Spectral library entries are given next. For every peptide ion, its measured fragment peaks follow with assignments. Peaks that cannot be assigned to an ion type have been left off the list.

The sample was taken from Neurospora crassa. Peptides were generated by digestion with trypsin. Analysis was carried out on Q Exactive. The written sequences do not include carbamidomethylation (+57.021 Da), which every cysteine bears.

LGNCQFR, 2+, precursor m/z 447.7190
101.0710[19] [Q immonium]
112.0870[14] [R-NH3 immonium]
120.0810[51] [F immonium]
158.0930[28] [y1-NH3]
171.1120[17] [b2]
175.1190[100] [y1]
285.1550[8] [b3]
322.1880[6] [y2]
450.2430[6] [y3]
610.2730[21] [y4]
724.3140[19] [y5]
764.3090[9] [y6-NH3]
781.3400[68] [y6]
Match confidence: 99%

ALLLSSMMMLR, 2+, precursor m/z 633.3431
104.0530[11] [M immonium]
157.1330[84] [a2]
158.0920[9] [y1-NH3]
173.1280[14] [internal-LS-CO]
175.1190[47] [y1]
183.1130[6] [internal-LS-H2O]
185.1280[100] [b2]
199.1800[32] [internal-LL-CO]
201.1230[33] [internal-LS]
227.1750[17] [internal-LL]
245.1300[6] [internal-ML]
271.1760[10] [y2-NH3]
288.2030[8] [y2]
298.2120[34] [b3]
306.1110[7] [internal-SSM]
402.2190[7] [y3-NH3]
419.2410[6] [y3]
437.1510[6] [internal-SSMM]
550.2850[10] [y4]
681.3260[11] [y5]
768.3540[23] [y6]
855.3860[87] [y7]
950.4580[6] [y8-H2O]
968.4700[46] [y8]
1081.5530[19] [y9]
Match confidence: 99%

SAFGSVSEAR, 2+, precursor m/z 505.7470
102.0550[4] [E immonium]
120.0810[100] [F immonium]
131.0820[30] [a2]
158.0920[6] [y1-NH3]
159.0770[14] [b2]
175.1190[29] [y1]
177.1020[6] [internal-FG-CO]
205.0970[13] [internal-FG]
226.1190[12] [internal-GSV-H2O]
229.1310[4] [y2-NH3]
244.1280[3] [internal-GSV]
246.1560[19] [y2]
276.1340[5] [internal-AFG]
315.6630[4] [y6-H2O(2+)]
462.2270[22] [y4]
561.2990[12] [y5]
648.3310[25] [y6]
687.3420[5] [y7-H2O]
705.3510[49] [y7]
852.4200[19] [y8]
Match confidence: 99%